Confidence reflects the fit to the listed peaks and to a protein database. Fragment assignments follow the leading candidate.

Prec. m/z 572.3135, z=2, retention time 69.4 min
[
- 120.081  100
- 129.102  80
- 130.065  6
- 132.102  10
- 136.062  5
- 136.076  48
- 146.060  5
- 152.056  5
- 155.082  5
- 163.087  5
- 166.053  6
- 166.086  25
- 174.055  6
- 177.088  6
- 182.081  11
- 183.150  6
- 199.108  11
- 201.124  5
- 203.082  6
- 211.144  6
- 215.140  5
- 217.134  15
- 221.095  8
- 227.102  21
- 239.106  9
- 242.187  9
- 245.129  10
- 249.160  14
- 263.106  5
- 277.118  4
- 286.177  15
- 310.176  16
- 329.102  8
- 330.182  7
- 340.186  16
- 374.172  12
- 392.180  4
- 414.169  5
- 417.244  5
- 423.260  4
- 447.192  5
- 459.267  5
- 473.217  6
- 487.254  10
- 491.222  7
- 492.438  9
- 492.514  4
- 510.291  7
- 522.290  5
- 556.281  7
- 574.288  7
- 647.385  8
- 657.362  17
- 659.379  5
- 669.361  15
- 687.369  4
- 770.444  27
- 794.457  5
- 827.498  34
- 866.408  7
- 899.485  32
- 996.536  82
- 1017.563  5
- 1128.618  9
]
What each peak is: 120.081 is Imm-F, 996.536 is y8, 136.076 is Imm-Y, 899.485 is y7, 770.444 is y6, 227.102 is int PE, 657.362 is y5, 340.186 is int PEI, 310.176 is y2, 217.134 is a2, 374.172 is b3, 182.081 is y1, 199.108 is int PE-CO, 487.254 is b4, 245.129 is b2, 242.187 is int LK, 574.288 is int PEIFS, 510.291 is y4, 201.124 is int SL, 687.369 is int PEIFSL, 423.260 is y3
Peptide matches:
1. FPEIFSLKY (0.99)
Mods: none | Molecular formula: C58H82N10O14 | Monoisotopic mass: 1142.6012 Da | Intensity explained: 53% | Backbone bonds with an ion: 8 of 8 | Source protein: Interleukin-27 subunit beta (EBI3, Q14213) | Position in protein: 157-165 | Species: Homo sapiens | Measured neutral mass: 1142.612 Da

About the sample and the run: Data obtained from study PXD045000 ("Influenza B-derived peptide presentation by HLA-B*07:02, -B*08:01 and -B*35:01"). The origin of the sample is Homo sapiens. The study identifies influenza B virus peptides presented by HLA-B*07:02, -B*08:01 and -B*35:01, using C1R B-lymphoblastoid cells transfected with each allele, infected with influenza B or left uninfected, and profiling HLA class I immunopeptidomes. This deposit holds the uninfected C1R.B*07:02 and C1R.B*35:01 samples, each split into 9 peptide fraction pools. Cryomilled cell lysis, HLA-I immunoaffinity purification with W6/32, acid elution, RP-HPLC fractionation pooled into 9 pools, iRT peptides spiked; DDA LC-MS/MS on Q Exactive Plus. Sample conditions: strain: C1R.B*35:01; material: B-lymphoblastoid cells; genotype: transfected with HLA-B*35:01; treatment: uninfected; extract: HLA class I peptides immunopurified with W6/32 antibody; fraction: pool 2. The workflow contained no protease digestion step.